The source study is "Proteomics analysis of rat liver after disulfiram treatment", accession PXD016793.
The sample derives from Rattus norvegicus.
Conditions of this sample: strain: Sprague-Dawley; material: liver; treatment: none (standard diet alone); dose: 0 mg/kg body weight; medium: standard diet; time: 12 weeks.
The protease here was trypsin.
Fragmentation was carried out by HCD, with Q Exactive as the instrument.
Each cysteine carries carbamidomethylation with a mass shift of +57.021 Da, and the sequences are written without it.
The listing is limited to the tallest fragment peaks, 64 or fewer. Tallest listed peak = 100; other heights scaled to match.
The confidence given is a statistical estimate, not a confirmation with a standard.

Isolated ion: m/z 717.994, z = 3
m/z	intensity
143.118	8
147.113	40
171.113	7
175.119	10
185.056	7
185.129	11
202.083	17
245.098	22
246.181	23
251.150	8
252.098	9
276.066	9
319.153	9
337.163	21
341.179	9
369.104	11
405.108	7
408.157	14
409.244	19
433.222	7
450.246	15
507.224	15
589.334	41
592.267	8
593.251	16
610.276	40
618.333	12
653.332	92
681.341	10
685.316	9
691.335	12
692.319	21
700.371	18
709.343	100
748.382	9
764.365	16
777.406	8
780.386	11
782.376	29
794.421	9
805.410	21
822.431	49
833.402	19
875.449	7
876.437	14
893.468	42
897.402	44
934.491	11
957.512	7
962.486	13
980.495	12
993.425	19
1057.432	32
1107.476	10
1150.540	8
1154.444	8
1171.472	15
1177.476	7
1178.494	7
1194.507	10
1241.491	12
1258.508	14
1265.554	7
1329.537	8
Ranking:
* QAHLCVLASNCDEPM[Oxidation]YVK picked at isotope +1 (90%)
Calculated monoisotopic mass: 2149.9595 Da | Intensity explained: 82% | Measured neutral mass: 2150.960 Da (M+1 peak)
Peaks accounted for:
147.113,y1
185.129,int. LA
202.083,int. SN
245.098,int. PM[Oxidation]
246.181,y2
251.150,int. HL
276.066,int. CD
319.153,b3-H2O
337.163,b3
405.108,int. CDE
408.157,int. PM[Oxidation]Y
409.244,y3
433.222,b4-NH3
450.246,b4
507.224,int. PM[Oxidation]YV
589.334,y5-CH4SO
592.267,b5-H2O
593.251,b5-NH3
610.276,b5
653.332,y5
691.335,b6-H2O
692.319,b6-NH3
709.343,b6
764.365,y6-H2O
782.376,y6
805.410,b7-NH3
822.431,b7
833.402,y7-CH4SO
875.449,b8-H2O
876.437,b8-NH3
893.468,b8
897.402,y7
962.486,b9-H2O
980.495,b9
1057.432,y8
1107.476,y9-CH4SO
1154.444,y9-NH3
1171.472,y9
1194.507,y10-CH4SO
1241.491,y10-NH3
1258.508,y10
1265.554,y11-CH4SO
1329.537,y11